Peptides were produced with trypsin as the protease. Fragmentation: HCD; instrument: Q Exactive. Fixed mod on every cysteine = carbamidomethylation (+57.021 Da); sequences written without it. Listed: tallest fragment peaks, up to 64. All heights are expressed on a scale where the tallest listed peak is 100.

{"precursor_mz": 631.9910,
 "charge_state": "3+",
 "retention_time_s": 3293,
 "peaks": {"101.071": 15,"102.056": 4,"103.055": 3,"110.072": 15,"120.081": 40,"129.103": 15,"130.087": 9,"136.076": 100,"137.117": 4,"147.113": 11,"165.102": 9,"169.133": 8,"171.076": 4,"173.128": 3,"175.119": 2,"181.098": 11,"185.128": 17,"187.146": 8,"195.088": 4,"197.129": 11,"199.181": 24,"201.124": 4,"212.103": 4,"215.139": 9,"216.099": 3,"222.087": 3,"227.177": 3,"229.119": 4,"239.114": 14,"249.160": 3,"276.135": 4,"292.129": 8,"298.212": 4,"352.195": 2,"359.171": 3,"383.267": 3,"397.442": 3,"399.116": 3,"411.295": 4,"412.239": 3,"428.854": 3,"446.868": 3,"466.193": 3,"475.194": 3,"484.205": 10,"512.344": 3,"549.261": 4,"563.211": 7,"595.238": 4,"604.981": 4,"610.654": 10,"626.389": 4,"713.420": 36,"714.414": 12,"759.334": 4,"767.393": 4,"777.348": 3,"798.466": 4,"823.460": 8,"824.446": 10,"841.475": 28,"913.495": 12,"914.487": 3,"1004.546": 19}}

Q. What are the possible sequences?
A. FQDGDLTLYQSNTILR(+10.01)
Confidence: 99%

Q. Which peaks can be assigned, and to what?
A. 185.128: y1, 298.212: y2, 411.295: y3, 512.344: y4, 626.389: y5, 713.420: y6, 841.475: y7, 1004.546: y8, 276.135: b2, 563.211: b5, 777.348: b7, 823.460: y7-H2O, 824.446: y7-NH3, 412.239: y7-H2O++, 759.334: b7-H2O, 187.146: LT-CO internal, 197.129: LT-H2O internal, 199.181: IL-CO internal, 201.124: DL-CO internal, 215.139: LT internal, 216.099: QS internal, 227.177: IL internal, 229.119: DL internal, 292.129: YQ internal, 101.071: Imm-Q, 120.081: Imm-F, 136.076: Imm-Y

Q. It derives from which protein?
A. Glutathione S-transferase P (GSTP1, P09211, Homo sapiens), residues 56 to 71.

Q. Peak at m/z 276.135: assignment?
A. You are looking at b2 at m/z 276.135, which corresponds to the first 2 residues (FQ), charge 1+.